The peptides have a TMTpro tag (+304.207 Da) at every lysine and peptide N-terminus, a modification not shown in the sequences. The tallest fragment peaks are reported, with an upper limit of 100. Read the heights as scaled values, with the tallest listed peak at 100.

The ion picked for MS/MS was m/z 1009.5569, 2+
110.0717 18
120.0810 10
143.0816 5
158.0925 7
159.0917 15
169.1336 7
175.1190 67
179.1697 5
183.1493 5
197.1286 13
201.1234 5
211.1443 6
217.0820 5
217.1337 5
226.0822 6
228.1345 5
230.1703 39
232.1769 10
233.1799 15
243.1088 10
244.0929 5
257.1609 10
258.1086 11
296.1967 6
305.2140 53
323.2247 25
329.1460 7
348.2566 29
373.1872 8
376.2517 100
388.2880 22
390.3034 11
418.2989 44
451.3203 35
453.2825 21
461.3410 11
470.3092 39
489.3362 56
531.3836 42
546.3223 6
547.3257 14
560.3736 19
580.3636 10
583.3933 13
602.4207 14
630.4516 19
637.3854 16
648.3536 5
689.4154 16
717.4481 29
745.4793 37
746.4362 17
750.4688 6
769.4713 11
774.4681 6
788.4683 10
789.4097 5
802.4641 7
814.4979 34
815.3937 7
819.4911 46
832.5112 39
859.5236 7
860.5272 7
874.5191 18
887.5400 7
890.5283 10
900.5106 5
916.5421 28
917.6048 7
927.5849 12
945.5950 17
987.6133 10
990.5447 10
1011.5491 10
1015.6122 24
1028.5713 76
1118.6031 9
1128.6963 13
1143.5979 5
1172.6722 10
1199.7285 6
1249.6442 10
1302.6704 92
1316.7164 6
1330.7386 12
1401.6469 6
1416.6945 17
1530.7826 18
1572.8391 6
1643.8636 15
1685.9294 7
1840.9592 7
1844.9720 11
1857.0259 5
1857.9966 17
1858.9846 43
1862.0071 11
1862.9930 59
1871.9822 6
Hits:
  AILDGTDQMWLPVVR (prob. 0.99)
Formula: C85[13C]7H149N21[15N]2O25S
Calculated mass: 2017.0991 Da
Precursor error: +0.1 ppm
Matched intensity: 36%
Bond coverage: 12 of 14
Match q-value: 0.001
Taxon: Homo sapiens
Peptide ends: one end was not made by the enzyme
Order not shown by the fragments: P12-V14
Fragment ions:
b1 376.2517
y8 1028.5713
y1 175.1190
b2 489.3362
intact tag 305.2140
y4 470.3092
b4 717.4481
a1 348.2566
y4-17 453.2825
b11-18 1530.7826
y12 1416.6945
immonium W 159.0917
b3 602.4207
y5 583.3933
a2 461.3410
y6 769.4713
b7 990.5447
y2-17 257.1609
y8-17 1011.5491
b9 1249.6442
b8 1118.6031
y1-17 158.0925
int PVV 296.1967
b5 774.4681
y9 1143.5979
y7 900.5106

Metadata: The sample material stems from Homo sapiens. Cleaved with trypsin. Recorded on Q Exactive HF-X. These are deconvoluted peaks, so an ion of higher charge, the precursor included, can appear at its 1+ m/z.